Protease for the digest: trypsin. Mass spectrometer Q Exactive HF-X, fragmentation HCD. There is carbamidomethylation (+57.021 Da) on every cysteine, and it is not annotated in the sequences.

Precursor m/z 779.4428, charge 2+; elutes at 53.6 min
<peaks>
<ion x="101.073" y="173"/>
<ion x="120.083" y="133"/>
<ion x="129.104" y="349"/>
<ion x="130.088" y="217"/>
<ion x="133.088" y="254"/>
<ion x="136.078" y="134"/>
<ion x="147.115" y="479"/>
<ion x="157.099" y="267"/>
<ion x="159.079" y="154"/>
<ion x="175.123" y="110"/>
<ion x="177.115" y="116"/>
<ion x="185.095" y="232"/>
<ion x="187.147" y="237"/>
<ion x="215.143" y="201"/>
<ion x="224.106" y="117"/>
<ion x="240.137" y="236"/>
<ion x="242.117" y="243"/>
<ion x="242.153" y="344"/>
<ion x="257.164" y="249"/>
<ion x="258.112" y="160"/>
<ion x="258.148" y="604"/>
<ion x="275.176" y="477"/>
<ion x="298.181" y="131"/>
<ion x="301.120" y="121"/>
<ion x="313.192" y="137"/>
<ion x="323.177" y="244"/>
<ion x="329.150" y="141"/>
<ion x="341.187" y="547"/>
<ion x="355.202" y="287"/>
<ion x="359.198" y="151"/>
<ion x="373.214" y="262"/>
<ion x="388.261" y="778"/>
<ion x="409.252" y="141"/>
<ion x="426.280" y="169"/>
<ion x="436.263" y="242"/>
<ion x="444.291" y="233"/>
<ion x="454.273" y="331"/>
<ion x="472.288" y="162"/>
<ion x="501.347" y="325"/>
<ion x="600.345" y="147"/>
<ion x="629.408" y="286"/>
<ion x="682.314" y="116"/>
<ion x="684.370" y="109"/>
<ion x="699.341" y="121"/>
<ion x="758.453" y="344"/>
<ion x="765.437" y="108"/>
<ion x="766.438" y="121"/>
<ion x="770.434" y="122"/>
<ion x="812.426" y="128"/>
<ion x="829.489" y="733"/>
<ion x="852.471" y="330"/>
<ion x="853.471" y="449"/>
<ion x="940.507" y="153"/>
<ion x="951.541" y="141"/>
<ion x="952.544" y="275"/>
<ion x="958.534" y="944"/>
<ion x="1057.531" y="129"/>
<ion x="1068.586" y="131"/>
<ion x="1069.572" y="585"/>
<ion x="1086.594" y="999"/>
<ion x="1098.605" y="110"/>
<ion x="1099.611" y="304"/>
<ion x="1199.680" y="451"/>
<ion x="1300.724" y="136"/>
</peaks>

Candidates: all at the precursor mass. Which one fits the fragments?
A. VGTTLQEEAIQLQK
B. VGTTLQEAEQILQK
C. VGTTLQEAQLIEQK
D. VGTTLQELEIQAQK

B
b and y ions matched: 13 for A, 16 for B, 12 for C and 11 for D.

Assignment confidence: 99%
Matched peaks: y1 (147.115), y2 (275.176), y3 (388.261), y4 (501.347), y5 (629.408), y6 (758.453), y7 (829.489), y8 (958.534), y9 (1086.594), y10 (1199.680), y11 (1300.724), b2 (157.099), b3 (258.148), b4 (359.198), b5 (472.288), b6 (600.345), b10 (1057.531), y1-17 (130.088), y2-18 (257.164), y9-18 (1068.586), y9-17 (1069.572), b3-18 (240.137), b4-18 (341.187), b5-18 (454.273), a2 (129.104), a5 (444.291), precursor-18^2 (770.434), TL-28 internal (187.147), TL internal (215.143), LQ internal (242.153), QE internal (258.112), QEA internal (329.150), GTTL internal (373.214), immonium Q (101.073)
Another precursor seems to contribute: SADGQFVSGGSILYR (2+), giving b2 (159.079), y1 (175.123), y7 (765.437), y8 (852.471), y9 (951.541), y10 (1098.605)